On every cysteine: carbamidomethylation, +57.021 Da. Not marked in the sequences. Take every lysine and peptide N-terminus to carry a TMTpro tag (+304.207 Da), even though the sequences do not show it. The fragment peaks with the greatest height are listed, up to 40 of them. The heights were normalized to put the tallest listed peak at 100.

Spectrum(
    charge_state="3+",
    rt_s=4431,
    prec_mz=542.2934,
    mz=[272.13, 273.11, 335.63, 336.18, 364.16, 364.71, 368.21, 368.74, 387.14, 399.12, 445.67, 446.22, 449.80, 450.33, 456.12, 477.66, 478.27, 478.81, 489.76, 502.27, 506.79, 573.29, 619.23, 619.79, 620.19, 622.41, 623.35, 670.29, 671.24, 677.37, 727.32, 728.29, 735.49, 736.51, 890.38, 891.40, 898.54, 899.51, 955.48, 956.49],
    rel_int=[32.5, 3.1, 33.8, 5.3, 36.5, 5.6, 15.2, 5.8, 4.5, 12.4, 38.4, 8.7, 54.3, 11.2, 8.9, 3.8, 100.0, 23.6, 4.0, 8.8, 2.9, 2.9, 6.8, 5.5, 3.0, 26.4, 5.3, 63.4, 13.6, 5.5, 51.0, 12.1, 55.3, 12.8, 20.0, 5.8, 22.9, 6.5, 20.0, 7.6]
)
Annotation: y2 +PR 272.13; y3 +D 387.14; y5 +GE 573.29; y6 +P 670.29; y6++ 335.63; y7 +G 727.32; y7++ 364.16; y8 +Y 890.38; y8++ 445.67; y9++ +I 502.27; b3 +AFV 622.41; b4 +I 735.49; b4++ 368.21; b5 +Y 898.54; b5++ 449.80; b6 +G 955.48; b6++ 478.27; b9++ +PGE 619.79; b10++ +D 677.37; b3 isotope 623.35; y6 isotope 671.24; y7 isotope 728.29; b4 isotope 736.51; y8 isotope 891.40; b5 isotope 899.51; b6 isotope 956.49
Assignment: AFVIYGPGEDPR - secure, 99%
Chemical formula: C69[13C]7H114N16[15N]2O21
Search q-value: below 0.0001
Source protein: UDP-glucose 4-epimerase (KY5_0698, A0A291Q2K6)
Position in protein: 184-195
Protein's organism: Streptomyces formicae
Observed mass: 1623.858 Da

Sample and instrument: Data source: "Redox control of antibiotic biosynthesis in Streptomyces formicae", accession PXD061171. The sample under study is from Streptomyces formicae. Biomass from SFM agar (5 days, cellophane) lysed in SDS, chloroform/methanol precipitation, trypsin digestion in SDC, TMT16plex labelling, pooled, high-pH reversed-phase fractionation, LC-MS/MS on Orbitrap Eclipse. Protease for the digest: trypsin. The measurements used Orbitrap Eclipse as the mass spectrometer and CID for fragmentation. Fragments were measured at unit resolution, so match them within 0.5 m/z.